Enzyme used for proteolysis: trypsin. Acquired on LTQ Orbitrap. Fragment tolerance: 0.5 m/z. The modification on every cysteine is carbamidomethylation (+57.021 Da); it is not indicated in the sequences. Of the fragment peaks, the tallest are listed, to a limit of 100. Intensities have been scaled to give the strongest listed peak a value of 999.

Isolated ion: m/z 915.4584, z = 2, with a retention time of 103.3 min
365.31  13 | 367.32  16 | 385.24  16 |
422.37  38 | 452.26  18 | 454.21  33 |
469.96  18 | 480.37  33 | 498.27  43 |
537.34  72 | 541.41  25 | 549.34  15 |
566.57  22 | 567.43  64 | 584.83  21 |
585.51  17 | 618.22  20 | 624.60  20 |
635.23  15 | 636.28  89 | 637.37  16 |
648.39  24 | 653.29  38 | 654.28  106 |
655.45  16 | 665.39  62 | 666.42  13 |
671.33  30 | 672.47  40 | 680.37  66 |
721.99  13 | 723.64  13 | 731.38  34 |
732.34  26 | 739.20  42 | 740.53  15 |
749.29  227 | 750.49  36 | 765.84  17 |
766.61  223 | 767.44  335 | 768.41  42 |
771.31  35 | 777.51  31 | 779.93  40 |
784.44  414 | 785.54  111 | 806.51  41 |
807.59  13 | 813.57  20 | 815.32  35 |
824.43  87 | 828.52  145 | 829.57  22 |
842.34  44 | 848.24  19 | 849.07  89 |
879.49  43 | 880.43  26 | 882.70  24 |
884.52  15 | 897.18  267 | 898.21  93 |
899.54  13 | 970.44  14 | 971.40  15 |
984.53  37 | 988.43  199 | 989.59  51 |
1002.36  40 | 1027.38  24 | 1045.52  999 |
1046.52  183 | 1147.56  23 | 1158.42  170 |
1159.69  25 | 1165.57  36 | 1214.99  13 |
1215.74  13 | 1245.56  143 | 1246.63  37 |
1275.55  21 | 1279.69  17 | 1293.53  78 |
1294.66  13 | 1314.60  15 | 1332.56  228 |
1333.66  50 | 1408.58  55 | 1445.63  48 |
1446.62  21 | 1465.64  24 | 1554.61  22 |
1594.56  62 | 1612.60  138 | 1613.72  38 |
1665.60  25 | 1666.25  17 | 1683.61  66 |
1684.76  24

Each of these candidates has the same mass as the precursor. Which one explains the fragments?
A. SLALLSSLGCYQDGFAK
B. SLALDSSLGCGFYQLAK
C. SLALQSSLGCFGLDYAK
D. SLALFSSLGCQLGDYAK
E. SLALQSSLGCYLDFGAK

The peptide is SLALLSSLGCYQDGFAK (A). The number of matched b and y ions is 27 for A, 8 for B, 9 for C, 8 for D and 12 for E.

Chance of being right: 99%
What each peak is: 422.37: y4 | 480.37: b5-H2O | 498.27: b5 | 537.34: y5 | 567.43: b6-H2O | 648.39: y6-NH3 | 654.28: b7-H2O | 655.45: b7-H2O isotope | 665.39: y6 | 666.42: y6 isotope | 672.47: b7 | 767.44: b8-H2O | 768.41: b8-H2O isotope | 779.93: y14 2+ | 824.43: b9-H2O | 828.52: y7 | 829.57: y7 isotope | 984.53: b10-H2O | 988.43: y8 | 989.59: y8 isotope | 1002.36: b10 | 1027.38: y9-H2O | 1045.52: y9 | 1046.52: y9 isotope | 1147.56: b11-H2O | 1158.42: y10 | 1165.57: b11 | 1245.56: y11 | 1246.63: y11 isotope | 1275.55: b12-H2O | 1293.53: b12 | 1294.66: b12 isotope | 1332.56: y12 | 1333.66: y12 isotope | 1408.58: b13 | 1445.63: y13 | 1446.62: y13 isotope | 1465.64: b14 | 1612.60: b15 | 1613.72: b15 isotope